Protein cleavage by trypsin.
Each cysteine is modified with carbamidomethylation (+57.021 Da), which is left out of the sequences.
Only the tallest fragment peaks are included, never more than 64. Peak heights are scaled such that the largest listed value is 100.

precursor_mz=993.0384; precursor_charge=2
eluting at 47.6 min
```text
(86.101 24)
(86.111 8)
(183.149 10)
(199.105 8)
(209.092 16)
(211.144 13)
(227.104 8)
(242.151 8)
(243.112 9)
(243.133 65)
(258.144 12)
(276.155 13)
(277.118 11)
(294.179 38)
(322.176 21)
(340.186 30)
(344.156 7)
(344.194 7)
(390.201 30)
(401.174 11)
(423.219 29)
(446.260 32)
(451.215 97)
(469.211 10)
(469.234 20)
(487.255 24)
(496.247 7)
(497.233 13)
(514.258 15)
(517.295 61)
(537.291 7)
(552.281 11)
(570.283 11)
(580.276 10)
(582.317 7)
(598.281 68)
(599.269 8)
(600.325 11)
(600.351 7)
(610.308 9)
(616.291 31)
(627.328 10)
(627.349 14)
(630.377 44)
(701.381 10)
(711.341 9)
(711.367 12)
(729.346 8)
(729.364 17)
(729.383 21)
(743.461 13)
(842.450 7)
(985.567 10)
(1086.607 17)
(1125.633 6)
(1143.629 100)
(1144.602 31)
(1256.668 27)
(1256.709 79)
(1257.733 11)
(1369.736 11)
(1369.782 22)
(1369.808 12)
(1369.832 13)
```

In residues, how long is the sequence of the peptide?
18 residues.

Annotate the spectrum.
276.155 y2
446.260 y4
517.295 y5
630.377 y6
743.461 y7
985.567 y9
1086.607 y10
1143.629 y11
1256.709 y12
1369.808 y13
227.104 b2
340.186 b3
469.234 b4
616.291 b5
729.383 b6
842.450 b7
258.144 y2-H2O
1125.633 y11-H2O
209.092 b2-H2O
322.176 b3-H2O
451.215 b4-H2O
598.281 b5-H2O
711.367 b6-H2O
199.105 a2
701.381 a6
183.149 internal PL-CO
211.144 internal PL
242.151 internal QI
243.133 internal LE
277.118 internal EF
344.156 internal TNQ
390.201 internal LEF
401.174 internal GTNQ
487.255 internal PLEF

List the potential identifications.
EPLEFIIGTNQIIAGLEK [0.99]